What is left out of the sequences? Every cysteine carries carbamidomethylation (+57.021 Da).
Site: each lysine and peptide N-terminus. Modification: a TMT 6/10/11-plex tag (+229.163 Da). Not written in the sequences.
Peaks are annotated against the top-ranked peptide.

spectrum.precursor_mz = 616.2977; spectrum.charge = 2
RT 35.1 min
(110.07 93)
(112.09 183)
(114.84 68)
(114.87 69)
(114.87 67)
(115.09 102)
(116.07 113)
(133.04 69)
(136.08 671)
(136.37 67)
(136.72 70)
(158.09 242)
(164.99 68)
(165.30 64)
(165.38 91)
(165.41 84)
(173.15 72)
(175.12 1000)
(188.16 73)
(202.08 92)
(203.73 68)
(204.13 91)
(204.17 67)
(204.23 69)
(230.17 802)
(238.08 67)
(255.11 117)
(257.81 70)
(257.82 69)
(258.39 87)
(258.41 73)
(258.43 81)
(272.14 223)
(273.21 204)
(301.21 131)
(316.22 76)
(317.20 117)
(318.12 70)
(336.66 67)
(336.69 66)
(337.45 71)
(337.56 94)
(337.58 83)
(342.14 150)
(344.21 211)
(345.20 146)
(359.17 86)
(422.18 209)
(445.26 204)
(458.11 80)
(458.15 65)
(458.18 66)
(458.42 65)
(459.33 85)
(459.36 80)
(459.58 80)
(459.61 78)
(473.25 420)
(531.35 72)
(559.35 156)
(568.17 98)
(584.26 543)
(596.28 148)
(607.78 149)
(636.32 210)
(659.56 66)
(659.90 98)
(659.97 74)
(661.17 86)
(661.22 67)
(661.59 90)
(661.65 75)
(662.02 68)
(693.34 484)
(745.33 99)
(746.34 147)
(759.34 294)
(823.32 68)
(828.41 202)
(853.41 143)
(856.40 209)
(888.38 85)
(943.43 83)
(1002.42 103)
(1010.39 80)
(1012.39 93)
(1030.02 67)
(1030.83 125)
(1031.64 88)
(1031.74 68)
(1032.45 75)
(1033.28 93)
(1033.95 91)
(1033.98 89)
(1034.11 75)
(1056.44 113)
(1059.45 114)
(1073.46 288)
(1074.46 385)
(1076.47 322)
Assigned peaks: y1 at 175.12, cleaved tag at 230.17, imm. Y at 136.08, b4 at 693.34, b2 at 473.25, y6 at 759.34, y1-NH3 at 158.09, y2-NH3 at 272.14, b1 at 344.21, b3 at 636.32, b5 at 856.40, a2 at 445.26, a5 at 828.41, imm. R-NH3 at 112.09, parent-NH3++ at 607.78, y5 at 596.28, y3-NH3 at 359.17, y7 at 888.38, b6 at 943.43, a1 at 316.22
Peptide: NEYGYSNR
Probability: 99%
Other contenders: none in contention
Matched intensity: 42%; Cleavages seen: 7 of 7; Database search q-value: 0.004

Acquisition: This one is from Mus musculus. Primary mouse lung fibroblasts were adapted for two weeks to different temperatures and medium osmolarities to study proteome and phosphoproteome adaptation to changes in water potential. Ten samples (five conditions in duplicate) were TMT-labelled, pooled and fractionated. Recorded for this sample: material: primary lung fibroblasts; tmt channels: control, hypoosmotic, hyperosmotic, low temperature, high temperature (duplicates) mixed in one run. Proteolysis was carried out with trypsin. Peptides were fragmented with HCD and the spectra were recorded on Q Exactive.